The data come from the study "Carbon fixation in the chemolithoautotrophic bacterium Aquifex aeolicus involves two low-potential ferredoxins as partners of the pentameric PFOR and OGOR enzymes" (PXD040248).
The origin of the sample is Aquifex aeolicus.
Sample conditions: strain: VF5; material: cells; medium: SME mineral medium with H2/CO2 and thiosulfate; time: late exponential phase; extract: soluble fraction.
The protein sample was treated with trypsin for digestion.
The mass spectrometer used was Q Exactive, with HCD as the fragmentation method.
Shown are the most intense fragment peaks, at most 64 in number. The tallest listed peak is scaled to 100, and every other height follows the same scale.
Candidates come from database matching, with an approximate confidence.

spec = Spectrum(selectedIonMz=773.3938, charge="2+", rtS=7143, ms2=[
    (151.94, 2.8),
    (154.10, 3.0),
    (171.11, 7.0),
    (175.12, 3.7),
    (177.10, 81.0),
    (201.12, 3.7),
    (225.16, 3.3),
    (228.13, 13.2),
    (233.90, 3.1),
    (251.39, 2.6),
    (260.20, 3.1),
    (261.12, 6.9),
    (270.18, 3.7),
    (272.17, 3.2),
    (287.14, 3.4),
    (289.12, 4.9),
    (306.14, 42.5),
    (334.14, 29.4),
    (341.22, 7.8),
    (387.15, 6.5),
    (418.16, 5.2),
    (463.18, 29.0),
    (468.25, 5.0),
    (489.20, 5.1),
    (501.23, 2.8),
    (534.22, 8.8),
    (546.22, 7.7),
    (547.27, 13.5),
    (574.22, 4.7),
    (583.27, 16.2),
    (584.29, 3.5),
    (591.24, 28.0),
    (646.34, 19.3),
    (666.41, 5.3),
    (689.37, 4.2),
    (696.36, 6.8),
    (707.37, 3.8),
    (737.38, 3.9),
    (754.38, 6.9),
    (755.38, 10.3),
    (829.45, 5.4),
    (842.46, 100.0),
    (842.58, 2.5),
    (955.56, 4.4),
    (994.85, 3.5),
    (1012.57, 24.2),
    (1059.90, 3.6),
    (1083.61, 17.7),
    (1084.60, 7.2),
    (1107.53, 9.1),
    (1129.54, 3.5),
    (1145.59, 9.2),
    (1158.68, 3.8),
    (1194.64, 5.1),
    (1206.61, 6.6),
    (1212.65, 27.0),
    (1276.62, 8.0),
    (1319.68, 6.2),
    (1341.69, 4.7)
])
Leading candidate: [+57.0215]-FEEAGIPVVGDDIK - fairly confident, 85% or none of these - doubtful, 15%
Modifications: carbamidomethylation on the N-terminus; Formula: C69H108N16O24; Precursor mass error: +0.5 ppm; Cleavages seen: 9 of 13; Protein match: Myo-inositol-1-phosphate synthase GAPDH-like domain-containing protein (aq_1763, O67641); Protein positions: 179-192; Protein's organism: Aquifex aeolicus; Neutral mass: 1544.773 Da
Peak annotations: GI internal (171.11); a1 (177.10); y2 (260.20); a2 (306.14); b2 (334.14); EEAG internal (387.15); b3 (463.18); PVVGD internal (468.25); b4 (534.22); y5 (547.27); PVVGDD internal (583.27); b5 (591.24); y6 (646.34); y8 (842.46); y10 (1012.57); y11 (1083.61); y12-H2O (1194.64); y12 (1212.65); y13 (1341.69)